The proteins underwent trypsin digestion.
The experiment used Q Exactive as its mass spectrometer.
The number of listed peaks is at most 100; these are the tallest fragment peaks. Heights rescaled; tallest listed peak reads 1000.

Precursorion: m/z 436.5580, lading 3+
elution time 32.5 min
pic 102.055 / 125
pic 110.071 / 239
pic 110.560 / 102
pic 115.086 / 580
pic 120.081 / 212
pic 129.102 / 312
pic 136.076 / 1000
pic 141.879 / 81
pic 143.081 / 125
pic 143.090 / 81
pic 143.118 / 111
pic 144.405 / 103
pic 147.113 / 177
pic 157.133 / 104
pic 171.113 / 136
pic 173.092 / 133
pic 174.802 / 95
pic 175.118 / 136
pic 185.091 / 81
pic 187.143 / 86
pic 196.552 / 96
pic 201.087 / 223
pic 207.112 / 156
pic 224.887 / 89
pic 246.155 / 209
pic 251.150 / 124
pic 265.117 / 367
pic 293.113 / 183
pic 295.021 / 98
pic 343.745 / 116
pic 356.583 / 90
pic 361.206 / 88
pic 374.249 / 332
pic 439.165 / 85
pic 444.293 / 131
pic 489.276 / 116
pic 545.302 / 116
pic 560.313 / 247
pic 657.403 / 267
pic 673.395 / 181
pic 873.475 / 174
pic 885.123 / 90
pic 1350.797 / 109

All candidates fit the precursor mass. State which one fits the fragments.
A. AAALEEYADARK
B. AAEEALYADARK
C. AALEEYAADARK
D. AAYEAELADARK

AAYEAELADARK, listed as D. The matched b and y ions number 5 for A, 5 for B, 5 for C and 7 for D.

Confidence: very high
Ions assigned: y1 at 147.113 | y3 at 374.249 | y4 at 489.276 | y5 at 560.313 | y6 at 673.395 | y8 at 873.475 | b2 at 143.081 | y1-H2O at 129.102 | a2 at 115.086 | Imm-E at 102.055 | Imm-Y at 136.076